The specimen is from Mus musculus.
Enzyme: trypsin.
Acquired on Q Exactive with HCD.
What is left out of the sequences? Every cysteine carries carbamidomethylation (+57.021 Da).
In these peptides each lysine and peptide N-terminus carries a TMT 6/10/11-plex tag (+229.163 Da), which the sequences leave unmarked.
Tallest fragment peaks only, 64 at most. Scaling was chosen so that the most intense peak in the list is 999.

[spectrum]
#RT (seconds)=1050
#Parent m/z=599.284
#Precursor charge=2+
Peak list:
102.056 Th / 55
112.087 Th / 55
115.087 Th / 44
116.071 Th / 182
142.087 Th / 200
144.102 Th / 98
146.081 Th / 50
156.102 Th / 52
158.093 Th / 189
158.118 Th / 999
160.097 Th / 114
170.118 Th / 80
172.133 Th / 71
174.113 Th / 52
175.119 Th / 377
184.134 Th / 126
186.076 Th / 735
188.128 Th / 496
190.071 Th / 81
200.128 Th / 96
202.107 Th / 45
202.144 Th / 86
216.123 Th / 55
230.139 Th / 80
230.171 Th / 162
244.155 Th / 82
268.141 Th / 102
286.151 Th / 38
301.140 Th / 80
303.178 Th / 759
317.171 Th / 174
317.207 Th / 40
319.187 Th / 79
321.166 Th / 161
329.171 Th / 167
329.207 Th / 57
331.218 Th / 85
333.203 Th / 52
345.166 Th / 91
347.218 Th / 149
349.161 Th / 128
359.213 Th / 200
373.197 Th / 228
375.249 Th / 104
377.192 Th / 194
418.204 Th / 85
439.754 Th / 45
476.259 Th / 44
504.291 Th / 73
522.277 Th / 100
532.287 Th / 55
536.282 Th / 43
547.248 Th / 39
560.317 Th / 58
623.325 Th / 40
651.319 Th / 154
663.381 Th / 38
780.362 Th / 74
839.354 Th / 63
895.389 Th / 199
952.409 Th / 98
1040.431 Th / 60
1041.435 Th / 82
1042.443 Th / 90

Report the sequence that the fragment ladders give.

Precursor (2+) at m/z 599.284: neutral mass 1196.553 Da.

From the C-terminus, the y series, with water plus one proton (19.018) as its origin:
y1 175.119: +156.101 = R
y ion 303.178: +128.059 = maybe Q, or A + G; order not shown
y ion 418.204: +115.026 = D
y ion 547.248: +129.044 = E
y ion 839.354: +292.106 = maybe E + Y; order not shown
The gap from the last y ion to the whole peptide (MH+) is 358.21, which corresponds to E with the terminal +229.16

We read the b series from the N-terminus, starting from a proton (1.007):
b1 359.213: +358.206 = E with the terminal +229.16
b2 522.277: +163.064 = Y
b3 651.319: +129.042 = E
b4 780.362: +129.043 = E
b5 895.389: +115.027 = D
b6 952.409: +57.020 = G
End of the b ladder to MH+ - H2O: 227.14 = maybe A + R, or L/I + N, or Q + V; order not shown

b 952.409 plus y 175.119 differs from the neutral mass plus two protons by 71.04 = A

The spectrum matches EYEEDGAR, whose calculated mass is 1196.551 Da.

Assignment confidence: 0.99
Fragment assignments: 102.056: imm E; 112.087: imm R-NH3; 158.093: y1-NH3; 175.119: y1; 230.171: whole tag; 286.151: y3-NH3; 303.178: y3; 331.218: a1; 359.213: b1; 418.204: y4; 522.277: b2; 547.248: y5; 623.325: a3; 651.319: b3; 780.362: b4; 839.354: y7; 895.389: b5; 952.409: b6